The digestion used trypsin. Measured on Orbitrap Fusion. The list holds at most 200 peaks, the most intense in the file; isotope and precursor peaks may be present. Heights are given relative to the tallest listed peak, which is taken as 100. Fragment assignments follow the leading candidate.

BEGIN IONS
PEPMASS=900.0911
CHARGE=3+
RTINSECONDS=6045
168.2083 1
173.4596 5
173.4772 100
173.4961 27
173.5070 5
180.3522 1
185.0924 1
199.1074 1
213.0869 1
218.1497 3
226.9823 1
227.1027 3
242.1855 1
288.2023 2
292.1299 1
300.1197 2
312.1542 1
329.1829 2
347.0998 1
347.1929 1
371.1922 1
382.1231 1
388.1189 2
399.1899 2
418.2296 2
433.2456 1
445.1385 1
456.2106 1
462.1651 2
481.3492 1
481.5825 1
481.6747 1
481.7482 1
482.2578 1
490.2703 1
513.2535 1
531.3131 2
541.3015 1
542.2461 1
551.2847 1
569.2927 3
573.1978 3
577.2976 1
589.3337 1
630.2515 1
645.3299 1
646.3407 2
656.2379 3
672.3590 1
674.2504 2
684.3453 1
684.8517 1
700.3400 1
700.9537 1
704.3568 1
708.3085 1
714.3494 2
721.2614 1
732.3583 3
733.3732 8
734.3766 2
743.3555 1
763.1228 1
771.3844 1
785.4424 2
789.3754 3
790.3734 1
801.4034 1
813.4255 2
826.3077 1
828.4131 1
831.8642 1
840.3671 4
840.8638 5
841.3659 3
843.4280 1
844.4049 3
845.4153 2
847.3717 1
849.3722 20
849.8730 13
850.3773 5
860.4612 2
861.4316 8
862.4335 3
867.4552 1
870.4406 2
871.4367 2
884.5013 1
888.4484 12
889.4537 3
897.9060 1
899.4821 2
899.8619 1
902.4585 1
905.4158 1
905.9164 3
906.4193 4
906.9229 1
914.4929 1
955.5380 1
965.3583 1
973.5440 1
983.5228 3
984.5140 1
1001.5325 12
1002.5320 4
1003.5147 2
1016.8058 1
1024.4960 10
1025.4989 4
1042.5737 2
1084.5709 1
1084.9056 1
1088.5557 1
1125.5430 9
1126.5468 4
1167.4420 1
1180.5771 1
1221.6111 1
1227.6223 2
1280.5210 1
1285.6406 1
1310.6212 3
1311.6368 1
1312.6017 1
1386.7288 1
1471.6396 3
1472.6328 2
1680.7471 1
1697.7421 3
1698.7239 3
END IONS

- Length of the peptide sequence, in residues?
  A total of 25 residues.

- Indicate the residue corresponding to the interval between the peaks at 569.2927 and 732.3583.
  They sit 163.0656 apart, and that matches tyrosine (Y) (residue mass 163.0633).

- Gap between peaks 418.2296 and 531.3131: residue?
  Gap of 113.0835 observed, consistent with residue mass 113.0841 for leucine or isoleucine (L/I).

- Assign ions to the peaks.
  185.09 (b2+); 218.15 (y2+); 300.12 (b3+); 312.15 (PDV internal); 329.18 (y3-H2O+); 347.10 (C(+58.01)GQ internal); 347.19 (y3+); 371.19 (a4+); 388.12 (PEC(+58.01) internal); 399.19 (b4+); 418.23 (y4+); 433.25 (VGLY internal); 445.14 (PEC(+58.01)G internal); 456.21 (b5+); 482.26 (PDVGL internal); 531.31 (y5+); 541.30 (a6+); 551.28 (b6-H2O+); 569.29 (b6+); 573.20 (PEC(+58.01)GQ internal); 645.33 (PDVGLY internal); 646.34 (y6+); 674.25 (PEC(+58.01)GQT internal); 714.35 (b7-H2O+); 732.36 (b7+); 733.37 (y7+); 734.38 (y7+ isotope); 789.38 (b8+); 790.37 (b8+ isotope); 840.37 (y15-H2O++); 840.86 (y15-H2O++ isotope); 841.37 (y15-H2O++ 2nd isotope); 843.43 (y8-H2O+); 844.40 (y8-NH3+); 845.42 (y8-NH3+ isotope); 849.37 (y15++); 849.87 (y15++ isotope); 850.38 (y15++ 2nd isotope); 861.43 (y8+); 862.43 (y8+ isotope); 870.44 (b9-H2O+); 871.44 (b9-H2O+ isotope); 888.45 (b9+); 889.45 (b9+ isotope); 905.92 (y16++); 906.42 (y16++ isotope); 906.92 (y16++ 2nd isotope); 983.52 (b10-H2O+); 1001.53 (b10+); 1002.53 (b10+ isotope); 1024.50 (y9+); 1025.50 (y9+ isotope); 1125.54 (y10+); 1126.55 (y10+ isotope); 1227.62 (b12+); 1310.62 (y12+); 1471.64 (y13+); 1472.63 (y13+ isotope); 1697.74 (y15+)

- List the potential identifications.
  {"SPDVGLYGVIPEC(+58.01)GQTYQSDLAEAK": "99%"}

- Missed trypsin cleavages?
  No, none.